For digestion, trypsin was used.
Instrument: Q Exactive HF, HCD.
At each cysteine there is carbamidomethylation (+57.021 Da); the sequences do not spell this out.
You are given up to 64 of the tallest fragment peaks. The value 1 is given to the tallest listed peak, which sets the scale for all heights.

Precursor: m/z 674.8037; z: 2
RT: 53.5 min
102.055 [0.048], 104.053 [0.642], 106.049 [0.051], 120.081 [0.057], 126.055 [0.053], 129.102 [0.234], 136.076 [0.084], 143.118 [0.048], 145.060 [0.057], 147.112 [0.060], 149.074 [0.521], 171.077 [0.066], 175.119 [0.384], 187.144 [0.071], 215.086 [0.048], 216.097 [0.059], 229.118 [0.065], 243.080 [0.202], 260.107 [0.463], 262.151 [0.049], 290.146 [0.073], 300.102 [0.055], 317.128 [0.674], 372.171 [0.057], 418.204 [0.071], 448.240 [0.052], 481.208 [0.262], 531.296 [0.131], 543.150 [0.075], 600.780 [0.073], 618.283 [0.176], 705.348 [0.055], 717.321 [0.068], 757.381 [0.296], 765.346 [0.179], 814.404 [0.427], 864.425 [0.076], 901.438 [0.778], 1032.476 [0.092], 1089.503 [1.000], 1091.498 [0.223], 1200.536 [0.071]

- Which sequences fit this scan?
  MQGMSGPELQDR (0.99)

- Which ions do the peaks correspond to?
  - y1, 175.119
- y2, 290.146
- y3, 418.204
- y6, 757.381
- y7, 814.404
- y8, 901.438
- y9, 1032.476
- y10, 1089.503
- b2, 260.107
- b3, 317.128
- y11-17, 1200.536
- b2-17, 243.080
- b3-17, 300.102
- internal-SG, 145.060
- immonium E, 102.055
- immonium M, 104.053

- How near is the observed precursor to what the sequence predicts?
  theoretical_mz=674.8028; error=+1.3 ppm.